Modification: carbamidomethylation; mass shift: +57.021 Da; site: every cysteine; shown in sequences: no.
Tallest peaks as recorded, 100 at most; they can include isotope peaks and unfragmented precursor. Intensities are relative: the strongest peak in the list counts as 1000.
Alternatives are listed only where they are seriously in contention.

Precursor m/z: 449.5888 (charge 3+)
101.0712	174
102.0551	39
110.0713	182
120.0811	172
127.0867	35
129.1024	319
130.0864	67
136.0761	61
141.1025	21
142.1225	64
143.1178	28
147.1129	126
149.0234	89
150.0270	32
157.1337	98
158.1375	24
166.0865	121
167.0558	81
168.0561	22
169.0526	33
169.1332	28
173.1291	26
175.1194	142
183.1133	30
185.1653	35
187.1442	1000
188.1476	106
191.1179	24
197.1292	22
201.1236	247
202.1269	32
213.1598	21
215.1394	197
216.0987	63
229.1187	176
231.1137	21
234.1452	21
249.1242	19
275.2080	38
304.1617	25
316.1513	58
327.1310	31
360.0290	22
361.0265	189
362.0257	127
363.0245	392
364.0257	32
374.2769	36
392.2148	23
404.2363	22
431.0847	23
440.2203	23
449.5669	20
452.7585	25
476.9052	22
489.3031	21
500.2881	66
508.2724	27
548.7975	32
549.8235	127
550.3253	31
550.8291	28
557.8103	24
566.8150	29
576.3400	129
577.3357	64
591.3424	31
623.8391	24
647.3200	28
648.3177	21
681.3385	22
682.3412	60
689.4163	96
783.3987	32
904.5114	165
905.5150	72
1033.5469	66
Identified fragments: 101.07 -> Q immonium; 102.06 -> E immonium; 129.10 -> y1-H2O; 130.09 -> y1-NH3; 147.11 -> y1; 187.14 -> a2; 188.15 -> a2 13C; 197.13 -> b2-H2O; 215.14 -> b2; 275.21 -> y2; 316.15 -> int VES; 374.28 -> y3; 452.76 -> y8 2+; 489.30 -> y4; 508.27 -> y9-H2O 2+; 557.81 -> y10-H2O 2+; 566.82 -> y10 2+; 576.34 -> y5; 689.42 -> y6; 904.51 -> y8; 905.52 -> y8 13C; 1033.55 -> y9
Matches:
  TIVESQLSDVKK 0.99
Modifications: none
Formula: C58H103N15O21
Monoisotopic mass: 1345.7453 Da
Error: -0.5 ppm
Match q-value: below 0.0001
Source protein: Heat shock protein 110 (hsp-110, Q05036)
Location: 127-138
Precursor neutral mass: 1345.745 Da
Residues the ladder does not order: T1-I2, S5-Q6

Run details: The sample analysed here came from Caenorhabditis elegans. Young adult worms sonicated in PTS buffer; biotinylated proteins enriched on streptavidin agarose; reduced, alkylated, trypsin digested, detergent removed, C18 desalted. The sample: material: whole animals, neuronal proteins labelled by TurboID; genotype: pan-neuronal pkc-1(A160E) gain of function; pan-neuronal TurboID; time: young adult; extract: streptavidin-enriched proteins, total peptides. The digest was prepared with trypsin. Tandem mass spectra were obtained on Q Exactive HF by means of HCD fragmentation.